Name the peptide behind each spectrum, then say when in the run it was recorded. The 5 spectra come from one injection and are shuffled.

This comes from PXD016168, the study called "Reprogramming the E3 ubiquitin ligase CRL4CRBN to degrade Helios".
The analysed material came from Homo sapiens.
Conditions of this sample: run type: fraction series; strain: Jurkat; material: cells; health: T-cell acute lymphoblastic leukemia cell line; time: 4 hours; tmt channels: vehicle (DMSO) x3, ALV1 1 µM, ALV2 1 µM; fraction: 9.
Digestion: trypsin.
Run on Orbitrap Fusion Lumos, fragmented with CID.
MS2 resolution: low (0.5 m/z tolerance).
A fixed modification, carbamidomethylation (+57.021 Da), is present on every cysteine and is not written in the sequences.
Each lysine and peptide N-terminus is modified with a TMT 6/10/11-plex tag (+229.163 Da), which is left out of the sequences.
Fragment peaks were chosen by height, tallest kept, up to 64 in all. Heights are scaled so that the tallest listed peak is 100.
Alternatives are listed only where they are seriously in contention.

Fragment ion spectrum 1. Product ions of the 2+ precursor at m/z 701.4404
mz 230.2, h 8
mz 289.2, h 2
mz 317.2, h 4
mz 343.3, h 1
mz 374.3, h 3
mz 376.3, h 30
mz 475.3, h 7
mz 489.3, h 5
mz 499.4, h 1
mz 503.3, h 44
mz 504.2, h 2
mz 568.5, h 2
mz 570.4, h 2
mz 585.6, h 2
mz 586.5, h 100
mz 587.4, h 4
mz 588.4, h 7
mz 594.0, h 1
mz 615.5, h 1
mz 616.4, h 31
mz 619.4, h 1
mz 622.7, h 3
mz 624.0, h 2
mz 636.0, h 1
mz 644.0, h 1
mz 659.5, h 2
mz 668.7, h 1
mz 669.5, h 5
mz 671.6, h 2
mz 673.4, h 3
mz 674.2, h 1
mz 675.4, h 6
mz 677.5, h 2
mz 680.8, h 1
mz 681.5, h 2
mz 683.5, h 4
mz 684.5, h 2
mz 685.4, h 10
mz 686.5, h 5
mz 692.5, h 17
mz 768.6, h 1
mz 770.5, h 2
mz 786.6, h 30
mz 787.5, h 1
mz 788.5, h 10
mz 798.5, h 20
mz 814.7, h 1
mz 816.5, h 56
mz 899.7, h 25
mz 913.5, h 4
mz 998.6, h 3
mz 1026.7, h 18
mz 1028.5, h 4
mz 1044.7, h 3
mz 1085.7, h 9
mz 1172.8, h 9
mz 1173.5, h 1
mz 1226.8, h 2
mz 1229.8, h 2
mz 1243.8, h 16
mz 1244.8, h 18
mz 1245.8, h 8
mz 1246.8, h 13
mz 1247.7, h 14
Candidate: SGEISLPIK
Match confidence: confident, 99%
Peaks accounted for:
mz 230.2, h 8, id unassigned
mz 289.2, h 2, id unassigned
mz 317.2, h 4, id b1
mz 343.3, h 1, id unassigned
mz 374.3, h 3, id b2
mz 376.3, h 30, id y1
mz 475.3, h 7, id a3
mz 489.3, h 5, id y2
mz 499.4, h 1, id unassigned
mz 503.3, h 44, id b3
mz 504.2, h 2, id b3 isotope
mz 568.5, h 2, id unassigned
mz 570.4, h 2, id unassigned
mz 585.6, h 2, id unassigned
mz 586.5, h 100, id y3
mz 587.4, h 4, id y3 isotope
mz 588.4, h 7, id a4
mz 594.0, h 1, id unassigned
mz 615.5, h 1, id unassigned
mz 616.4, h 31, id b4
mz 619.4, h 1, id unassigned
mz 622.7, h 3, id unassigned
mz 624.0, h 2, id unassigned
mz 636.0, h 1, id unassigned
mz 644.0, h 1, id unassigned
mz 659.5, h 2, id unassigned
mz 668.7, h 1, id unassigned
mz 669.5, h 5, id unassigned
mz 671.6, h 2, id unassigned
mz 673.4, h 3, id unassigned
mz 674.2, h 1, id unassigned
mz 675.4, h 6, id a5
mz 677.5, h 2, id unassigned
mz 680.8, h 1, id unassigned
mz 681.5, h 2, id unassigned
mz 683.5, h 4, id unassigned
mz 684.5, h 2, id unassigned
mz 685.4, h 10, id b5-H2O
mz 686.5, h 5, id b5-H2O isotope
mz 692.5, h 17, id p-H2O^2
mz 768.6, h 1, id unassigned
mz 770.5, h 2, id unassigned
mz 786.6, h 30, id y5
mz 787.5, h 1, id y5 isotope
mz 788.5, h 10, id a6
mz 798.5, h 20, id b6-H2O
mz 814.7, h 1, id unassigned
mz 816.5, h 56, id b6
mz 899.7, h 25, id y6
mz 913.5, h 4, id b7
mz 998.6, h 3, id a8
mz 1026.7, h 18, id b8
mz 1028.5, h 4, id unassigned
mz 1044.7, h 3, id unassigned
mz 1085.7, h 9, id y8
mz 1172.8, h 9, id unassigned
mz 1173.5, h 1, id unassigned
mz 1226.8, h 2, id unassigned
mz 1229.8, h 2, id unassigned
mz 1243.8, h 16, id unassigned
mz 1244.8, h 18, id unassigned
mz 1245.8, h 8, id unassigned
mz 1246.8, h 13, id unassigned
mz 1247.7, h 14, id unassigned
Retention time: 106.5 min

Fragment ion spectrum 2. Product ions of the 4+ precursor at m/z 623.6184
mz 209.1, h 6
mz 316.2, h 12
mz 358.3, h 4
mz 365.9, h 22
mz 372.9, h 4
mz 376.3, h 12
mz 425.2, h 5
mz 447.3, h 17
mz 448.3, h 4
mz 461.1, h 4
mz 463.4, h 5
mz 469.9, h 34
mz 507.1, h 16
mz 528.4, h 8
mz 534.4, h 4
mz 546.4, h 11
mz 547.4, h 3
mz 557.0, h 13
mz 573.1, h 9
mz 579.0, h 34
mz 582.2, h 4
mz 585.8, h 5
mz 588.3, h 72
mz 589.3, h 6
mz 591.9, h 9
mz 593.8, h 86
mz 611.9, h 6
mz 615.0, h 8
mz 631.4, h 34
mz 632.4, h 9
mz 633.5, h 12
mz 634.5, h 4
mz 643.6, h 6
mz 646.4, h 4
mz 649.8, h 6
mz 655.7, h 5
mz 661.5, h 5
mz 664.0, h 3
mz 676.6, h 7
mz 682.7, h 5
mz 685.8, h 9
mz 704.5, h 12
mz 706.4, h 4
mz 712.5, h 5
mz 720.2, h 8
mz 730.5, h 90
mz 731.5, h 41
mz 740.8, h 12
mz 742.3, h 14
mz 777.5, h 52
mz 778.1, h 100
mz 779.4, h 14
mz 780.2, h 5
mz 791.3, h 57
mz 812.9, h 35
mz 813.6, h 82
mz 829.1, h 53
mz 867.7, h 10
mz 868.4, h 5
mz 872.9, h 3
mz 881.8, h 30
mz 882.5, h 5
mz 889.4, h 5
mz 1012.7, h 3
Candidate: KQPSLPLSEDAHPSVAK
Match confidence: confident, 99%
Peaks accounted for:
mz 209.1, h 6, id unassigned
mz 316.2, h 12, id unassigned
mz 358.3, h 4, id unassigned
mz 365.9, h 22, id y5^2
mz 372.9, h 4, id unassigned
mz 376.3, h 12, id y1
mz 425.2, h 5, id unassigned
mz 447.3, h 17, id y2
mz 448.3, h 4, id y2 isotope
mz 461.1, h 4, id unassigned
mz 463.4, h 5, id unassigned
mz 469.9, h 34, id y7^2
mz 507.1, h 16, id b5^2
mz 528.4, h 8, id y3-H2O
mz 534.4, h 4, id unassigned
mz 546.4, h 11, id y3
mz 547.4, h 3, id y3 isotope
mz 557.0, h 13, id unassigned
mz 573.1, h 9, id unassigned
mz 579.0, h 34, id unassigned
mz 582.2, h 4, id unassigned
mz 585.8, h 5, id unassigned
mz 588.3, h 72, id b12^3
mz 589.3, h 6, id unassigned
mz 591.9, h 9, id y9^2
mz 593.8, h 86, id unassigned
mz 611.9, h 6, id b7^2
mz 615.0, h 8, id unassigned
mz 631.4, h 34, id unassigned
mz 632.4, h 9, id unassigned
mz 633.5, h 12, id y4
mz 634.5, h 4, id y4 isotope
mz 643.6, h 6, id unassigned
mz 646.4, h 4, id unassigned
mz 649.8, h 6, id unassigned
mz 655.7, h 5, id unassigned
mz 661.5, h 5, id unassigned
mz 664.0, h 3, id unassigned
mz 676.6, h 7, id unassigned
mz 682.7, h 5, id unassigned
mz 685.8, h 9, id unassigned
mz 704.5, h 12, id unassigned
mz 706.4, h 4, id unassigned
mz 712.5, h 5, id y5-H2O
mz 720.2, h 8, id b9^2
mz 730.5, h 90, id y5
mz 731.5, h 41, id y5 isotope
mz 740.8, h 12, id y12^2
mz 742.3, h 14, id unassigned
mz 777.5, h 52, id b10^2
mz 778.1, h 100, id unassigned
mz 779.4, h 14, id unassigned
mz 780.2, h 5, id unassigned
mz 791.3, h 57, id unassigned
mz 812.9, h 35, id b11^2
mz 813.6, h 82, id unassigned
mz 829.1, h 53, id unassigned
mz 867.7, h 10, id y6
mz 868.4, h 5, id unassigned
mz 872.9, h 3, id unassigned
mz 881.8, h 30, id b12^2
mz 882.5, h 5, id b4-NH3
mz 889.4, h 5, id unassigned
mz 1012.7, h 3, id b5
Retention time: 62.9 min

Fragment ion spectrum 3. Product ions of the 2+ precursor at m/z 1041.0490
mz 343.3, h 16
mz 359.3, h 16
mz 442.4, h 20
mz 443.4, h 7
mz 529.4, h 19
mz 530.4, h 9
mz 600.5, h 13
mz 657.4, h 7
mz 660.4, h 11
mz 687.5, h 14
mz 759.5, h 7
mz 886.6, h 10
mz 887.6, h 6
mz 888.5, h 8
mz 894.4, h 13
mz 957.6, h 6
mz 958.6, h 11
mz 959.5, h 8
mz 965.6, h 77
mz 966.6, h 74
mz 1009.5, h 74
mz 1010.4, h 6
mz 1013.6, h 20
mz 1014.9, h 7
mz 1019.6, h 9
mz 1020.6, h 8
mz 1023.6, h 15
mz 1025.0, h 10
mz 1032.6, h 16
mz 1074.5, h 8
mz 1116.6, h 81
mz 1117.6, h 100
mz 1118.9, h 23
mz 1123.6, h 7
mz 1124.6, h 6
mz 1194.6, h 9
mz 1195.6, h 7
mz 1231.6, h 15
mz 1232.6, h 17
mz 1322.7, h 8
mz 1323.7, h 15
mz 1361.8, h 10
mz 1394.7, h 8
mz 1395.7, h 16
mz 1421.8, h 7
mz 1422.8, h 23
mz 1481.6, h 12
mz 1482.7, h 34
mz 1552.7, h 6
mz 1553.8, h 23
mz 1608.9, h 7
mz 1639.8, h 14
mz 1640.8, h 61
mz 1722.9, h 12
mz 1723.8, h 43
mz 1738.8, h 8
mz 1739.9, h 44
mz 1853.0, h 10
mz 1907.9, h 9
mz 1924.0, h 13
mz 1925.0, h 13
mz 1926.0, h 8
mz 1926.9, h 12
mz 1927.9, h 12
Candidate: LVSASYDGTAQVWDALR
Match confidence: confident, 99%
Peaks accounted for:
mz 343.3, h 16, id b1
mz 359.3, h 16, id y3
mz 442.4, h 20, id b2
mz 443.4, h 7, id b2 isotope
mz 529.4, h 19, id b3
mz 530.4, h 9, id b3 isotope
mz 600.5, h 13, id b4
mz 657.4, h 7, id unassigned
mz 660.4, h 11, id y5
mz 687.5, h 14, id b5
mz 759.5, h 7, id y6
mz 886.6, h 10, id unassigned
mz 887.6, h 6, id unassigned
mz 888.5, h 8, id unassigned
mz 894.4, h 13, id unassigned
mz 957.6, h 6, id unassigned
mz 958.6, h 11, id y8
mz 959.5, h 8, id y8 isotope
mz 965.6, h 77, id b7
mz 966.6, h 74, id unassigned
mz 1009.5, h 74, id unassigned
mz 1010.4, h 6, id unassigned
mz 1013.6, h 20, id unassigned
mz 1014.9, h 7, id unassigned
mz 1019.6, h 9, id unassigned
mz 1020.6, h 8, id unassigned
mz 1023.6, h 15, id unassigned
mz 1025.0, h 10, id unassigned
mz 1032.6, h 16, id unassigned
mz 1074.5, h 8, id unassigned
mz 1116.6, h 81, id y10
mz 1117.6, h 100, id unassigned
mz 1118.9, h 23, id unassigned
mz 1123.6, h 7, id b9
mz 1124.6, h 6, id b9 isotope
mz 1194.6, h 9, id b10
mz 1195.6, h 7, id b10 isotope
mz 1231.6, h 15, id y11
mz 1232.6, h 17, id unassigned
mz 1322.7, h 8, id b11
mz 1323.7, h 15, id unassigned
mz 1361.8, h 10, id unassigned
mz 1394.7, h 8, id y12
mz 1395.7, h 16, id unassigned
mz 1421.8, h 7, id b12
mz 1422.8, h 23, id unassigned
mz 1481.6, h 12, id y13
mz 1482.7, h 34, id unassigned
mz 1552.7, h 6, id y14
mz 1553.8, h 23, id unassigned
mz 1608.9, h 7, id unassigned
mz 1639.8, h 14, id y15
mz 1640.8, h 61, id unassigned
mz 1722.9, h 12, id b14
mz 1723.8, h 43, id unassigned
mz 1738.8, h 8, id y16
mz 1739.9, h 44, id unassigned
mz 1853.0, h 10, id unassigned
mz 1907.9, h 9, id unassigned
mz 1924.0, h 13, id unassigned
mz 1925.0, h 13, id unassigned
mz 1926.0, h 8, id unassigned
mz 1926.9, h 12, id unassigned
mz 1927.9, h 12, id unassigned
Retention time: 173.1 min

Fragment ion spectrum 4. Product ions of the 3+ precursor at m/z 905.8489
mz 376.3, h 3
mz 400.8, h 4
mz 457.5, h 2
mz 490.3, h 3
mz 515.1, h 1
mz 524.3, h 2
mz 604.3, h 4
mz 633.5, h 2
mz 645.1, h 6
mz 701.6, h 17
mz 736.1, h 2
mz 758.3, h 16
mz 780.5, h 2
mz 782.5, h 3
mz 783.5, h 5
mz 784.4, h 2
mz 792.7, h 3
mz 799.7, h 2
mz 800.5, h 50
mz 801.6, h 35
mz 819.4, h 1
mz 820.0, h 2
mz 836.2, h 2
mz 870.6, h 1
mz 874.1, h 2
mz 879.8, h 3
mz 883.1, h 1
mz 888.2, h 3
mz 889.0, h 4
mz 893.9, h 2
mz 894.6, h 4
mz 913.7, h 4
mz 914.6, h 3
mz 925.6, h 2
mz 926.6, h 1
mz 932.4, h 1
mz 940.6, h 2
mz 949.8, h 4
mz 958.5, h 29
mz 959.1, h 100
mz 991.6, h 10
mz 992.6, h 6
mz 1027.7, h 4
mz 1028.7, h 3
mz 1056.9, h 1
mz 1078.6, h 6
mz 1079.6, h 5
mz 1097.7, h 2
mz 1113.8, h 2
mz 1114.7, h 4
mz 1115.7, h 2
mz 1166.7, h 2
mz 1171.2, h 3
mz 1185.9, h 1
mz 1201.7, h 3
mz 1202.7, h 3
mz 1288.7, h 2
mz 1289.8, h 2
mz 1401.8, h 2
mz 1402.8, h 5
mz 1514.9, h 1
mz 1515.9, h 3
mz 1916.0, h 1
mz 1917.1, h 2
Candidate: LSNSSSSVSPLILSSNLPVNNK
Match confidence: confident, 99%
Peaks accounted for:
mz 376.3, h 3, id y1
mz 400.8, h 4, id y5^2
mz 457.5, h 2, id unassigned
mz 490.3, h 3, id y2
mz 515.1, h 1, id unassigned
mz 524.3, h 2, id unassigned
mz 604.3, h 4, id y3
mz 633.5, h 2, id unassigned
mz 645.1, h 6, id b11^2
mz 701.6, h 17, id b12^2
mz 736.1, h 2, id unassigned
mz 758.3, h 16, id b13^2
mz 780.5, h 2, id unassigned
mz 782.5, h 3, id y5-H2O
mz 783.5, h 5, id y5-NH3
mz 784.4, h 2, id y5-NH3 isotope
mz 792.7, h 3, id unassigned
mz 799.7, h 2, id unassigned
mz 800.5, h 50, id y5
mz 801.6, h 35, id unassigned
mz 819.4, h 1, id unassigned
mz 820.0, h 2, id unassigned
mz 836.2, h 2, id b15-H2O^2
mz 870.6, h 1, id unassigned
mz 874.1, h 2, id unassigned
mz 879.8, h 3, id unassigned
mz 883.1, h 1, id unassigned
mz 888.2, h 3, id unassigned
mz 889.0, h 4, id unassigned
mz 893.9, h 2, id unassigned
mz 894.6, h 4, id unassigned
mz 913.7, h 4, id y6
mz 914.6, h 3, id y6 isotope
mz 925.6, h 2, id unassigned
mz 926.6, h 1, id unassigned
mz 932.4, h 1, id unassigned
mz 940.6, h 2, id unassigned
mz 949.8, h 4, id unassigned
mz 958.5, h 29, id b17^2
mz 959.1, h 100, id unassigned
mz 991.6, h 10, id b8
mz 992.6, h 6, id b8 isotope
mz 1027.7, h 4, id y7
mz 1028.7, h 3, id y7 isotope
mz 1056.9, h 1, id unassigned
mz 1078.6, h 6, id b9
mz 1079.6, h 5, id unassigned
mz 1097.7, h 2, id unassigned
mz 1113.8, h 2, id unassigned
mz 1114.7, h 4, id y8
mz 1115.7, h 2, id y8 isotope
mz 1166.7, h 2, id unassigned
mz 1171.2, h 3, id unassigned
mz 1185.9, h 1, id unassigned
mz 1201.7, h 3, id y9
mz 1202.7, h 3, id y9 isotope
mz 1288.7, h 2, id b11
mz 1289.8, h 2, id b11 isotope
mz 1401.8, h 2, id b12
mz 1402.8, h 5, id unassigned
mz 1514.9, h 1, id b13
mz 1515.9, h 3, id unassigned
mz 1916.0, h 1, id b17
mz 1917.1, h 2, id unassigned
Retention time: 167.3 min

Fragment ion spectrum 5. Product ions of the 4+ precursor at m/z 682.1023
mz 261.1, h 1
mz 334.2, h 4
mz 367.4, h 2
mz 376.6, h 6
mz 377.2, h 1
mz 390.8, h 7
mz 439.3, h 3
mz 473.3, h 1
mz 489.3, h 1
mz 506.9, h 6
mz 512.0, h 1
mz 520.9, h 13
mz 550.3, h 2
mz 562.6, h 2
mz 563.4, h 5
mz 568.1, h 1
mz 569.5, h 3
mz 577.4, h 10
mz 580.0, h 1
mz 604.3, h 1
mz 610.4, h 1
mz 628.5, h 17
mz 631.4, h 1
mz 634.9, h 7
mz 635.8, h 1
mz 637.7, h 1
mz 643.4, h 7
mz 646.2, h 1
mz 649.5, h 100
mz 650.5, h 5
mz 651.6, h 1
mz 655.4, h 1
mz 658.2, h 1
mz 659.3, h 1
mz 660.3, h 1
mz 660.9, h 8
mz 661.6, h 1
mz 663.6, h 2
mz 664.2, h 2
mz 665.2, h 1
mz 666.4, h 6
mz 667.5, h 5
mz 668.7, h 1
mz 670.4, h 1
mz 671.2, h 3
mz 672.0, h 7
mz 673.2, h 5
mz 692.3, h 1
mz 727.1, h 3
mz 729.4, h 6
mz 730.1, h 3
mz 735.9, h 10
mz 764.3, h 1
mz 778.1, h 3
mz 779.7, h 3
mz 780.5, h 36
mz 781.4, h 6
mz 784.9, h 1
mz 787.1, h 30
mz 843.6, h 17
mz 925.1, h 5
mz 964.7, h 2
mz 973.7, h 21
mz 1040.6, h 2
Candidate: HQDGLPYIDDSPSSSPHLSSK
Match confidence: confident, 99%
Peaks accounted for:
mz 261.1, h 1, id unassigned
mz 334.2, h 4, id unassigned
mz 367.4, h 2, id unassigned
mz 376.6, h 6, id y1
mz 377.2, h 1, id unassigned
mz 390.8, h 7, id unassigned
mz 439.3, h 3, id b6^2
mz 473.3, h 1, id unassigned
mz 489.3, h 1, id unassigned
mz 506.9, h 6, id unassigned
mz 512.0, h 1, id unassigned
mz 520.9, h 13, id b7^2
mz 550.3, h 2, id unassigned
mz 562.6, h 2, id unassigned
mz 563.4, h 5, id unassigned
mz 568.1, h 1, id unassigned
mz 569.5, h 3, id unassigned
mz 577.4, h 10, id b8^2
mz 580.0, h 1, id unassigned
mz 604.3, h 1, id unassigned
mz 610.4, h 1, id unassigned
mz 628.5, h 17, id y10^2
mz 631.4, h 1, id unassigned
mz 634.9, h 7, id b9^2
mz 635.8, h 1, id unassigned
mz 637.7, h 1, id unassigned
mz 643.4, h 7, id unassigned
mz 646.2, h 1, id unassigned
mz 649.5, h 100, id y16^3 or b4-H2O
mz 650.5, h 5, id unassigned
mz 651.6, h 1, id unassigned
mz 655.4, h 1, id unassigned
mz 658.2, h 1, id unassigned
mz 659.3, h 1, id unassigned
mz 660.3, h 1, id unassigned
mz 660.9, h 8, id unassigned
mz 661.6, h 1, id unassigned
mz 663.6, h 2, id unassigned
mz 664.2, h 2, id unassigned
mz 665.2, h 1, id unassigned
mz 666.4, h 6, id unassigned
mz 667.5, h 5, id unassigned
mz 668.7, h 1, id unassigned
mz 670.4, h 1, id unassigned
mz 671.2, h 3, id unassigned
mz 672.0, h 7, id y11^2
mz 673.2, h 5, id unassigned
mz 692.3, h 1, id unassigned
mz 727.1, h 3, id b11-H2O^2
mz 729.4, h 6, id unassigned
mz 730.1, h 3, id unassigned
mz 735.9, h 10, id b11^2
mz 764.3, h 1, id unassigned
mz 778.1, h 3, id unassigned
mz 779.7, h 3, id unassigned
mz 780.5, h 36, id b5
mz 781.4, h 6, id b5 isotope
mz 784.9, h 1, id unassigned
mz 787.1, h 30, id y13^2
mz 843.6, h 17, id y14^2
mz 925.1, h 5, id y15^2
mz 964.7, h 2, id y16-H2O^2
mz 973.7, h 21, id y16^2
mz 1040.6, h 2, id unassigned
Retention time: 63.7 min